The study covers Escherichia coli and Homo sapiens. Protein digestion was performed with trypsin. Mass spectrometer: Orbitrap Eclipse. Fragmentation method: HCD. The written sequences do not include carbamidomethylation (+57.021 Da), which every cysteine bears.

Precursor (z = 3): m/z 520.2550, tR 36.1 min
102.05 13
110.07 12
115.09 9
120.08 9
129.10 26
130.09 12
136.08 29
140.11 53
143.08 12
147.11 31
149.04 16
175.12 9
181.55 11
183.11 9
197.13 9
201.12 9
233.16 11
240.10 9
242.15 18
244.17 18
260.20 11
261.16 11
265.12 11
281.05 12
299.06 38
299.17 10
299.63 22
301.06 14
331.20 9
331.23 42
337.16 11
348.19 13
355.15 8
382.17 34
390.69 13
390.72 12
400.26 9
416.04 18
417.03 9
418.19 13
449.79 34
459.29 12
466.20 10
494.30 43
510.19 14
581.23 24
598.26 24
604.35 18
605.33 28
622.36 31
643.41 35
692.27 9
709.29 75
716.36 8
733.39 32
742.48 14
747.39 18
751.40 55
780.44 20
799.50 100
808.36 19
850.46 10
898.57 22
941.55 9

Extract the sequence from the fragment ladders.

Since the precursor at m/z 520.2550 has charge 3+, its neutral mass is 1557.743 Da.

Start at 19.018 (water plus a proton) and follow the y series from the C-terminus:
y1 147.11: +128.09 = K
y 331.23: +184.12 = tentatively A + L/I, order unknown
y 494.30: +163.07 = Y
y 622.36: +128.06 = Q
y 751.40: +129.04 = E
y 850.46: +99.06 = V
MH+ - last y ion: 708.29 = an unread stretch

Series: b; read from: N-terminus; start: a proton (1.007):
b 337.16: +336.15 = an unread stretch
b 466.20: +129.04 = E
b 581.23: +115.03 = D
b 709.29: +128.06 = Q
b 808.36: +99.07 = V

The steps fix {336.15}EDQVEQY{184.12}K, where a mass stands for residues that they leave open.

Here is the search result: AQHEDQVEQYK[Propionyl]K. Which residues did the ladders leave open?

AQH weighs 336.155, for the gap of 336.15.
K[Propionyl] weighs 184.121, for the gap of 184.12.
Peptide mass: 1557.742 Da (calculated).

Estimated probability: 0.90
Assigned peaks: 102.05 = E immonium, 110.07 = H immonium, 129.10 = y1-H2O, 130.09 = y1-NH3, 136.08 = Y immonium, 147.11 = y1, 331.23 = y2, 337.16 = b3, 355.15 = b6^2, 466.20 = b4, 494.30 = y3, 510.19 = internal QHED, 581.23 = b5, 604.35 = y4-H2O, 605.33 = y4-NH3, 622.36 = y4, 692.27 = b6-NH3, 709.29 = b6, 733.39 = y5-H2O, 751.40 = y5, 808.36 = b7, 850.46 = y6